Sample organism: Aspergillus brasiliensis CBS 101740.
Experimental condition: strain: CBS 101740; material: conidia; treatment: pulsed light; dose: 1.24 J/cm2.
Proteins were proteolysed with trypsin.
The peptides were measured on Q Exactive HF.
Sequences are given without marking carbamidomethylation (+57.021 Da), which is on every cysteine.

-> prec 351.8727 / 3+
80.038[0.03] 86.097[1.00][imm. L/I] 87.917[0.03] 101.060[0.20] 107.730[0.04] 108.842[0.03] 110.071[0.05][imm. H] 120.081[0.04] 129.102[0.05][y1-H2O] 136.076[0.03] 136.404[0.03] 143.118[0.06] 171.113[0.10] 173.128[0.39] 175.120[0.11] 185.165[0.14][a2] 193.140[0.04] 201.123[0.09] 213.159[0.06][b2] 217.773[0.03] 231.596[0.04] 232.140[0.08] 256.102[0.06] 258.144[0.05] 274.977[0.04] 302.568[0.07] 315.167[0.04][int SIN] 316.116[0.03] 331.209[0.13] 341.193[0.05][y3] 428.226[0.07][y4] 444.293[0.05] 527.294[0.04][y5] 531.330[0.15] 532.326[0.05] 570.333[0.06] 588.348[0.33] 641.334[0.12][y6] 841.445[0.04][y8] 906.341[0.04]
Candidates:
#1 VISINVSGHK | 0.99
PTMs: none
Monoisotopic mass: 1052.5978 Da
Precursor error: -1.5 ppm
Backbone bonds with an ion: 5 of 9
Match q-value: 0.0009
Protein match: Glutamate decarboxylase (ASPBRDRAFT_46120, A0A1L9UAY6)
Organism: Aspergillus brasiliensis
Observed mass: 1052.596 Da